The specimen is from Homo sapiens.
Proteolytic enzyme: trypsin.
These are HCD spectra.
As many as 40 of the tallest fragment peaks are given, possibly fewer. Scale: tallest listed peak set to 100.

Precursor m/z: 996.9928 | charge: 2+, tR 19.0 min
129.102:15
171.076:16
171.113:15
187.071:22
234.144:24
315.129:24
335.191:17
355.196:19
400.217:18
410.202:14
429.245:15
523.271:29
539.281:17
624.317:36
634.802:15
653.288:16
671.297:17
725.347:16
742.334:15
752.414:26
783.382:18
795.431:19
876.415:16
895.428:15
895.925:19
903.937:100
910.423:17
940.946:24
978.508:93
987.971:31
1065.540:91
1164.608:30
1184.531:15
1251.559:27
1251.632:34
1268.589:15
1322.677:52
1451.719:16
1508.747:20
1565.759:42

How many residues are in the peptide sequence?
The peptide is 21 residues long.

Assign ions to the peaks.
129.102 = y1-H2O | 171.113 = b2 | 187.071 = GE internal | 234.144 = y2 | 315.129 = GAGE internal | 335.191 = y3 | 355.196 = PEK internal | 410.202 = b5-H2O | 523.271 = y5 | 624.317 = y6 | 653.288 = b8-H2O | 671.297 = b8 | 742.334 = b9 | 752.414 = y7 | 783.382 = y16²⁺ | 876.415 = y18²⁺ | 910.423 = b11-H2O | 978.508 = y9 | 1065.540 = y10 | 1164.608 = y11 | 1251.632 = y12 | 1322.677 = y13 | 1451.719 = y14 | 1508.747 = y15 | 1565.759 = y16

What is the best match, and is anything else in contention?
LGAGEGGEASVSPEKTSTTSK
Confidence in the match: confident
Not ruled out: none

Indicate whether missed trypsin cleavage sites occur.
Cleavage did not occur after K15; the total is 1.